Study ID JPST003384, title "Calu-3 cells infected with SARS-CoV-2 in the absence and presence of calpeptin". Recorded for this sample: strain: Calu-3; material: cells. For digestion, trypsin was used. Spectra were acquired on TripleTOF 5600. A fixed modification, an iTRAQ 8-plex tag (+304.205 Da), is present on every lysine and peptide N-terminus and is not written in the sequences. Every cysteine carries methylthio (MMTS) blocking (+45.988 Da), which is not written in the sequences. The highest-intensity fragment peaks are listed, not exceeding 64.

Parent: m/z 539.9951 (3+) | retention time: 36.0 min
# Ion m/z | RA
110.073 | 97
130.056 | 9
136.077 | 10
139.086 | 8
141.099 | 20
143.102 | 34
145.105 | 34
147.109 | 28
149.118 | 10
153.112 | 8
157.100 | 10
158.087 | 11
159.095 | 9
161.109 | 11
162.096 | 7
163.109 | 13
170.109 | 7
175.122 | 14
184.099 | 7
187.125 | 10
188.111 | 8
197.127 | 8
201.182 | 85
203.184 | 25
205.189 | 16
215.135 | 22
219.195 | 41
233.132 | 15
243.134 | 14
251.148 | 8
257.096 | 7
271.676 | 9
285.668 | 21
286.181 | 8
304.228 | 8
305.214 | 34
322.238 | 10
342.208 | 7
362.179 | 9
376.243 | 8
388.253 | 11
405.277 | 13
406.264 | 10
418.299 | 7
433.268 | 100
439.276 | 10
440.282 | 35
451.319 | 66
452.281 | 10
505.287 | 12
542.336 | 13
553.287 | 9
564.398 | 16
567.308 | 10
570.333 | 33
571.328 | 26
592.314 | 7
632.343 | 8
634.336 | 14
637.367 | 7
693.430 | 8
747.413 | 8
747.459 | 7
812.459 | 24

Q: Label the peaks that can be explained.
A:
451.319	y1 +K
564.398	y2 +L
433.268	b1 +Q
570.333	b2 +H
285.668	b2 2+
342.208	b3 2+ +L
812.459	b4 +E
405.277	a1
542.336	a2
110.073	H immonium
305.214	tag ion

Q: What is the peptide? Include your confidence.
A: QHLEIELK (prob. 95%)

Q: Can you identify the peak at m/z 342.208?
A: At m/z 342.208 the ion is b3 2+, which denotes the first 3 residues (QHL), charge 2+.

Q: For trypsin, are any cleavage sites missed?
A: Missed cleavages: none.

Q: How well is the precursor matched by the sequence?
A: m/z calculated: 539.9976. Resulting error: -4.7 ppm.